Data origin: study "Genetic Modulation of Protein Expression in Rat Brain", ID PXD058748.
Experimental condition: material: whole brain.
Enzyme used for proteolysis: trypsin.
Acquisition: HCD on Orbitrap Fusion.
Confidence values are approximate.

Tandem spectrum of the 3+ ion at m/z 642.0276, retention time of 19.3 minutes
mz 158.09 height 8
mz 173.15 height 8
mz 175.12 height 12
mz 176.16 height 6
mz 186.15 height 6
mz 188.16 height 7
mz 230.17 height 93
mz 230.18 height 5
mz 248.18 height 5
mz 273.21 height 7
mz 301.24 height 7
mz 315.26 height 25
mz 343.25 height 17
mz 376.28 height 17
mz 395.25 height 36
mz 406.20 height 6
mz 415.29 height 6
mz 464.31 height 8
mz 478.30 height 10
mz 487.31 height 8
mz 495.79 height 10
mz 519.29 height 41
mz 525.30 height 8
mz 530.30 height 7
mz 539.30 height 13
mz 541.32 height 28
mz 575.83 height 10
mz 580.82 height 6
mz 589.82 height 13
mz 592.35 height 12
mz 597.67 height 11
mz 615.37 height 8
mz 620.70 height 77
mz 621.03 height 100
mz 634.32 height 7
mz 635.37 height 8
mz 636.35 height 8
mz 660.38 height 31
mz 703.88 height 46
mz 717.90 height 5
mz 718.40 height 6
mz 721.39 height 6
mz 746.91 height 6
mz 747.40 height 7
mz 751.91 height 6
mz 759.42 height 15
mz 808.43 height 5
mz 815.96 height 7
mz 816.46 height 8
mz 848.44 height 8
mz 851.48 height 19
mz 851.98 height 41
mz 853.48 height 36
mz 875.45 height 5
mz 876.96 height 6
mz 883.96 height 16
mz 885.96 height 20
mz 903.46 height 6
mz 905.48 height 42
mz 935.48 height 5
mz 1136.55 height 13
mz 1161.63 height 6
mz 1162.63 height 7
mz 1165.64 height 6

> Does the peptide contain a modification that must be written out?
Yes. To report: a TMT 6/10/11-plex tag on the N-terminus, oxidation on M2, a TMT 6/10/11-plex tag on K5 and a TMT 6/10/11-plex tag on K11.

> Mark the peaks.
m/z 376.28: y1 +K[+229.1629]
m/z 592.35: y3 +SE
m/z 721.39: y4 +E
m/z 808.43: y5 +S
m/z 905.48: y6 +P
m/z 660.38: y8^2 +GK[+229.1629]
m/z 717.90: y9^2 +D
m/z 343.25: b1 +[+229.1629]-L
m/z 487.31: y2-18
m/z 541.32: b3-64
m/z 315.26: a1
m/z 620.70: parent-64^3
m/z 636.35: parent-17^3
m/z 230.17: intact tag
m/z 621.03: parent-64^3+i
m/z 718.40: y9^2+i

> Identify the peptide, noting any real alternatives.
1) [+229.1629]-LM[+15.9949]DGK[+229.1629]PSESEK[+229.1629], near certain, 99%

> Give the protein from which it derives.
Histone-lysine N-methyltransferase SMYD3 (Smyd3, Q4V8B9), residues 112 to 122.